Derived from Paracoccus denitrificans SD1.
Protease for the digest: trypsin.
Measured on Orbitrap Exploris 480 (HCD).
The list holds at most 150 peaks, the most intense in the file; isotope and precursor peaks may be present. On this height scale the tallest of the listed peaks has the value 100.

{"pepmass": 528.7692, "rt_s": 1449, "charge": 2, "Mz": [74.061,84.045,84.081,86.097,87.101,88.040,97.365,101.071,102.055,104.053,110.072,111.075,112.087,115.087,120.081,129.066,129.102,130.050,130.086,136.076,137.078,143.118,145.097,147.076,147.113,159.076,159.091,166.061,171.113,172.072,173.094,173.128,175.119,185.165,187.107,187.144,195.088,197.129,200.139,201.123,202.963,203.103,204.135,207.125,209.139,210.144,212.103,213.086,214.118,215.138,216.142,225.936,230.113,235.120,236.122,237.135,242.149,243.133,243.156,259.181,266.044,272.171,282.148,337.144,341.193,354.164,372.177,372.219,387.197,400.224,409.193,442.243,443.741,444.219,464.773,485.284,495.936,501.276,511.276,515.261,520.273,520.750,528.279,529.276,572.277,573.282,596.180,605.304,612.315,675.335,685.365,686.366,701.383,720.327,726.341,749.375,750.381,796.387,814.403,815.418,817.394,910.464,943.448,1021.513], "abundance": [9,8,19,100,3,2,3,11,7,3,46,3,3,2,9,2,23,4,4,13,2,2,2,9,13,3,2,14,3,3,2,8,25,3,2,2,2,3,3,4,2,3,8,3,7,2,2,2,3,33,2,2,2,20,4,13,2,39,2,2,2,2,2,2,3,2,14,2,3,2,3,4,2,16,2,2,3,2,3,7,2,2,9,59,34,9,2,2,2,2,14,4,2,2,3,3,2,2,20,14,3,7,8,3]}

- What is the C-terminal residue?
  Arginine, symbol R.

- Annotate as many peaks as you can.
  [(175.119, "y1 +R"), (387.197, "y3 +PD"), (444.219, "y4 +G"), (515.261, "y5 +A"), (572.277, "y6 +G"), (685.365, "y7 +L"), (814.403, "y8 +E"), (943.448, "y9 +E"), (243.133, "b2 +LE"), (372.177, "b3 +E"), (796.387, "y8-H2O"), (354.164, "b3-H2O"), (749.375, "b8-H2O"), (215.138, "a2"), (101.071, "int GA-CO"), (129.066, "int GA"), (143.118, "int LG-CO"), (171.113, "int LG"), (213.086, "int PD"), (242.149, "int LGA"), (84.045, "immonium E-H2O"), (86.097, "immonium L/I"), (88.040, "immonium D"), (102.055, "immonium E"), (112.087, "immonium R-NH3"), (87.101, "immonium L/I isotope"), (216.142, "a2 isotope"), (573.282, "y6 isotope"), (686.366, "y7 isotope"), (750.381, "b8-H2O isotope")]

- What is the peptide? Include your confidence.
  LEELGAGPDR
Conf.: secure, 99%

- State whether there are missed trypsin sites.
  No.

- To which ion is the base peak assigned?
  That's immonium L/I at m/z 86.097, in other words the immonium ion of leucine or isoleucine.